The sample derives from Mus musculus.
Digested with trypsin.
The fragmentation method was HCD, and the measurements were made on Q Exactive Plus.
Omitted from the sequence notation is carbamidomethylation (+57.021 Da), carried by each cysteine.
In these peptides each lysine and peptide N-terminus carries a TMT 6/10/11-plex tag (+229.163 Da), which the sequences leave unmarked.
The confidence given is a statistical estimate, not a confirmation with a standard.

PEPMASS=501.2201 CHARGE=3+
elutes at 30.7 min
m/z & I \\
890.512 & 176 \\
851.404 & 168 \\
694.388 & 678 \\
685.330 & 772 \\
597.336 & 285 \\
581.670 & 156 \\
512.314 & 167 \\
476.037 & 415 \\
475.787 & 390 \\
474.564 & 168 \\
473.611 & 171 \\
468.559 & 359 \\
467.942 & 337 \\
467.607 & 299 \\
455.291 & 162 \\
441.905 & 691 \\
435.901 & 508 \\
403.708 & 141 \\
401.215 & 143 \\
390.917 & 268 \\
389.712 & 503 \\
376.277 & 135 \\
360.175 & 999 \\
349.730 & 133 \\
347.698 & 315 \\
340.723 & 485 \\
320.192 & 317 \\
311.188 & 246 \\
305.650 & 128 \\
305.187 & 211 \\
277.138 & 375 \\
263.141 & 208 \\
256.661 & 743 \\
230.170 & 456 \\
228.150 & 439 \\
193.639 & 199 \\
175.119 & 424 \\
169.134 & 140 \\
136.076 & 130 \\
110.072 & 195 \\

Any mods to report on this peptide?
Yes, namely phosphorylation on S2 and phosphorylation on S4.

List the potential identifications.
RS(ph)PS(ph)PYYSR
Certainty: 99%
Close rivals: -

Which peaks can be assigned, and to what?
136.076,immonium Y
175.119,y1
193.639,b1^2+
228.150,b2-H3PO4^2+
230.170,tag ion
277.138,b2^2+
360.175,b4-H3PO4^2+
455.291,b2-H3PO4
468.559,precursor-H3PO4^3+
685.330,y5
851.404,y7-H3PO4